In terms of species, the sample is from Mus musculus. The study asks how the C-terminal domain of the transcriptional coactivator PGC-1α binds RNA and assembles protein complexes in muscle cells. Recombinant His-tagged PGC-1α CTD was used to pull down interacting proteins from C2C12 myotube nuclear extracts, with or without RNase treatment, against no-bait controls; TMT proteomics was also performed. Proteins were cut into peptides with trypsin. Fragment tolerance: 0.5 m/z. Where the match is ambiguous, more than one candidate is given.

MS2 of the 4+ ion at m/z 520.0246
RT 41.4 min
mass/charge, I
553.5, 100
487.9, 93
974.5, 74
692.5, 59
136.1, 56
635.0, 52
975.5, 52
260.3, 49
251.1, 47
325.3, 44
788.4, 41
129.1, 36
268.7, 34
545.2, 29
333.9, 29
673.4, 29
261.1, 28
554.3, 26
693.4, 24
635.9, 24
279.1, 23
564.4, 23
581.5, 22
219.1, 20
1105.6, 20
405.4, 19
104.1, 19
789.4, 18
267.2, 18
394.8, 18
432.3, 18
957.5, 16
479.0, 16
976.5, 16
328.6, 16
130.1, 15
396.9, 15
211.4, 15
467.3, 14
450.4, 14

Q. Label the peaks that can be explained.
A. imm M 104.1, y1-H2O or b2(2+) 129.1, imm Y 136.1, y6(2+) 394.8, b7(2+) 405.4, y3 432.3, b4-NH3 or y7-H2O(2+) 450.4, b4 467.3, y8(2+) 487.9, y9(2+) 553.5, b5-NH3 564.4, b5 581.5, y10(2+) 635.0, y5 673.4, y11(2+) 692.5, y6 788.4, y6+i 789.4, y8 974.5, y8+i 975.5, y9 1105.6

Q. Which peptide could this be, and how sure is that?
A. KKPLNIDYMGEDQLREK, 99%

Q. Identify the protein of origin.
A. Troponin T, slow skeletal muscle (Tnnt1, O88346), residues 190 to 206.

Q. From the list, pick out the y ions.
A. y3, y5, y6, y8, y9, y10 and y11.

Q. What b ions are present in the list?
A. b4, b5 and b7.